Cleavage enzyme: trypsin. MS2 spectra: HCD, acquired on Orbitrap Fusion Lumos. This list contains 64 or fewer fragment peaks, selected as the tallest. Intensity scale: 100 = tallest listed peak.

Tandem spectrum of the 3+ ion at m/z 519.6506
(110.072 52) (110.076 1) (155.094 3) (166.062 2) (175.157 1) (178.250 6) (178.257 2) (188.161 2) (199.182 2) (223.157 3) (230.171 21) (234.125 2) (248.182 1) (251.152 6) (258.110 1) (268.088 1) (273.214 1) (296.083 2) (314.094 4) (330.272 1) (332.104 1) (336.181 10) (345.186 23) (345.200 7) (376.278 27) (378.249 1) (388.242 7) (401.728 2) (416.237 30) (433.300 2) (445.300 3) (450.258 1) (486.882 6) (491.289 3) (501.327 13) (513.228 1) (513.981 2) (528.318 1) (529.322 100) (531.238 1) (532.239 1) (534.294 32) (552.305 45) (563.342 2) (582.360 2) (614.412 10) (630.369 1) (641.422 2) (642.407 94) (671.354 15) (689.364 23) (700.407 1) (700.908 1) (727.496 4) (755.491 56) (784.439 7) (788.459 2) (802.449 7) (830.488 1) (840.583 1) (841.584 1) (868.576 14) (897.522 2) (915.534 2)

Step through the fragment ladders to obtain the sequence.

The precursor ion at m/z 519.6506 carries charge 3+, so its neutral mass is 1555.930 Da.

y ions: C-terminus first, starting mass water plus a proton (19.018):
y1 376.278: +357.260 = K(+229.16)
y? 689.364: +313.086 = residues left unassigned
y? 802.449: +113.085 = L/I
y? 915.534: +113.085 = L/I
From the final y ion to the whole peptide (MH+): 641.40 = residues left unassigned

Take a proton (1.007) as the start and read the b series from the N-terminus:
b1 345.200: +344.193 = D with the terminal +229.16
b2 416.237: +71.037 = A
b3 529.322: +113.085 = L/I
b4 642.407: +113.085 = L/I
b5 755.491: +113.084 = L/I
b6 868.576: +113.085 = L/I
How far from the last b ion to MH+ minus water? 670.35 = residues left unassigned

The steps fix [TMT6plex]-DALLLL[313.086]K[TMT6plex], where a mass stands for residues that they leave open. Mass does not tell L from I, so L stands for either.

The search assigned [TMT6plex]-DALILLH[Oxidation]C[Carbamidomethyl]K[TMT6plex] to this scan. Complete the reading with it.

313.086 = H[Oxidation]C[Carbamidomethyl] (calculated 313.084)
Peptide mass: 1555.916 Da (calculated).

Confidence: high, 90%
Labelled peaks:
- 376.278: y1
- 689.364: y3
- 345.186: y3++
- 802.449: y4
- 401.728: y4++
- 915.534: y5
- 345.200: b1
- 416.237: b2
- 529.322: b3
- 642.407: b4
- 755.491: b5
- 868.576: b6
- 671.354: y3-H2O
- 784.439: y4-H2O
- 388.242: a2
- 501.327: a3
- 614.412: a4
- 727.496: a5
- 840.583: a6
- 314.094: internal H[Oxidation]C[Carbamidomethyl]
- 110.072: Imm-H
- 230.171: whole tag
- 841.584: a6 isotope